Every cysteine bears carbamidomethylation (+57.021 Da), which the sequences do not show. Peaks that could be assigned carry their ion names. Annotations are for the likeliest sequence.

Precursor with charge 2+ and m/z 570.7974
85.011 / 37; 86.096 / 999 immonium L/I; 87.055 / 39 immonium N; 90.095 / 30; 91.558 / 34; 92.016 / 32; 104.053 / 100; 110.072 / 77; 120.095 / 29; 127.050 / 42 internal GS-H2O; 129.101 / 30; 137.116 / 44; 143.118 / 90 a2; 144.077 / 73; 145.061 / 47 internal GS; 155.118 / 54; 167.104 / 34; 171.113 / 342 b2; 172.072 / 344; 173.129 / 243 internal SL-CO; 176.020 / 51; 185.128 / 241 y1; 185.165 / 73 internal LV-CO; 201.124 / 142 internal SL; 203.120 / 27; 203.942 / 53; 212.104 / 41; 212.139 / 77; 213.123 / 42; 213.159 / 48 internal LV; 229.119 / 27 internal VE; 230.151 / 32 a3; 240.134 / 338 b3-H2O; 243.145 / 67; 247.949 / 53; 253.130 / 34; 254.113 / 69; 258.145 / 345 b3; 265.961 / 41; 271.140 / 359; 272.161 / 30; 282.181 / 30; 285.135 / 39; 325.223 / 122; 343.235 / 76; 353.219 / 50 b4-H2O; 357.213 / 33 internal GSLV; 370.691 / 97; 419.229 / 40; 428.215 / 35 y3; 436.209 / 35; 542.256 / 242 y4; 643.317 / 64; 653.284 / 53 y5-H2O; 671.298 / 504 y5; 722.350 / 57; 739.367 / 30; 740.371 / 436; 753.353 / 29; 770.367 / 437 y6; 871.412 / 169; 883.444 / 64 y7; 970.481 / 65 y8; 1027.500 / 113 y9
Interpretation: LGSLVENNER(+10)
Confidence in the match: 0.99
Mods: a heavy SILAC label on R10
Molecular formula: C40[13C]6H79N11[15N]4O18
Explained intensity: 60%
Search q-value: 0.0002
Precursor neutral mass: 1139.580 Da

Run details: Biological source: Homo sapiens. Conditions of this sample: strain: HEK293; material: cells; extract: streptavidin pulldown; silac mix: light naive cells vs heavy SBP-tagged eIF4A1-expressing cells. Cleaved with trypsin. Recorded on Q Exactive.